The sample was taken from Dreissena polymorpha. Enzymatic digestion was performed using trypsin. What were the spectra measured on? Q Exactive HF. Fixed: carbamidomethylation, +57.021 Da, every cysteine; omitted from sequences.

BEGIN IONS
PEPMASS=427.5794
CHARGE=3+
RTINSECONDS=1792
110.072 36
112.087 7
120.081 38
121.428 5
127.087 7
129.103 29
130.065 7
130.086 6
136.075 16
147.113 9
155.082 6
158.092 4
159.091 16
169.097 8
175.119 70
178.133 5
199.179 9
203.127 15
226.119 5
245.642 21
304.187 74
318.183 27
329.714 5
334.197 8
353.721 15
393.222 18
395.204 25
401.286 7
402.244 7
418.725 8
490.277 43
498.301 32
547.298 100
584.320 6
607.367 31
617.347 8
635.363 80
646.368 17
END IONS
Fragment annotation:
mz,ion
110.072,imm H
112.087,imm R-NH3
120.081,imm F
127.087,internal GP-CO
155.082,internal GP
158.092,y1-NH3
169.097,internal PA
175.119,y1
199.179,a2
226.119,internal GPA
245.642,y4(2+)
318.183,b5(2+)
393.222,y3
490.277,y4
498.301,b4
547.298,y5
584.320,y10(2+)
607.367,a5
617.347,b5-H2O
635.363,b5
646.368,y6
Proposed peptides:
* LIRDHVGPAFR | 99%
Theoretical neutral mass: 1279.7149 Da; Precursor mass error: +1.1 ppm; Explained intensity: 69%; Protein: Glucosylceramidase (DPMN_085471, A0A9D4BLY6); Organism: Dreissena polymorpha; Measured neutral mass: 1279.716 Da; Residues the ladder does not order: I2-D4, A9-F10